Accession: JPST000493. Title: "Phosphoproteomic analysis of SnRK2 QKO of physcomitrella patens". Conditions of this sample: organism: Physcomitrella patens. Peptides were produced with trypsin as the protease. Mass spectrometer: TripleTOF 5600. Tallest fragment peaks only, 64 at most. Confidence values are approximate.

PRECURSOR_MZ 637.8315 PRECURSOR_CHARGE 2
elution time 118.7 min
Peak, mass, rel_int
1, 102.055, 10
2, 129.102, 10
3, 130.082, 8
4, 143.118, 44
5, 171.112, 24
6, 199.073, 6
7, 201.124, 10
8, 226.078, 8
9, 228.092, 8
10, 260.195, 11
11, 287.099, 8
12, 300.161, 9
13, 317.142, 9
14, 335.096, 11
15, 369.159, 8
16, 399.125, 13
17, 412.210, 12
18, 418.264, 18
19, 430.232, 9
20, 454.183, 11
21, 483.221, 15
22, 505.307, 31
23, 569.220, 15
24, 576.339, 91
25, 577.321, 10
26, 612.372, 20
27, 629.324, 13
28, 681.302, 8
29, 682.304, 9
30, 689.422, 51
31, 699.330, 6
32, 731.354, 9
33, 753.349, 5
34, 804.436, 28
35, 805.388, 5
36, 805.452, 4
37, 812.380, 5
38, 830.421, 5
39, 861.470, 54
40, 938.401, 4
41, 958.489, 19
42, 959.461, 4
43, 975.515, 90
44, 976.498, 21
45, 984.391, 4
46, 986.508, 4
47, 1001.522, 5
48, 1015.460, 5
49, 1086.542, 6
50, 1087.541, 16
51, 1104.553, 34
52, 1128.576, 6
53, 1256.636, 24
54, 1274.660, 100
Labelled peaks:
| m/z | ion |
|---|---|
| 260.195 | y2 +IK |
| 418.264 | y4 +SA |
| 505.307 | y5 +S |
| 576.339 | y6 +A |
| 689.422 | y7 +I |
| 804.436 | y8 +D |
| 861.470 | y9 +G |
| 975.515 | y10 +N |
| 1104.553 | y11 +E |
| 171.112 | b2 +GL |
| 300.161 | b3 +E |
| 699.330 | b7 |
| 1015.460 | b11 |
| 129.102 | y1-18 |
| 958.489 | y10-17 |
| 1086.542 | y11-18 |
| 1087.541 | y11-17 |
| 569.220 | b6-17 |
| 682.304 | b7-17 |
| 753.349 | b8-17 |
| 143.118 | a2 |
| 629.324 | precursor-17^2+ |
| 1274.660 | precursor |
| 287.099 | internal-NGD |
| 102.055 | immonium E |
Plausible peptides:
1. GLENGDIASSAIK - 99%
Molecular formula: C53H91N15O21
Theoretical neutral mass: 1273.6514 Da
Precursor error: -2.3 ppm
Explained intensity: 73%
Bond coverage: 9 of 12
Measured neutral mass: 1273.648 Da
Residues whose order the peaks leave open: G1-L2, S10-A11, I12-K13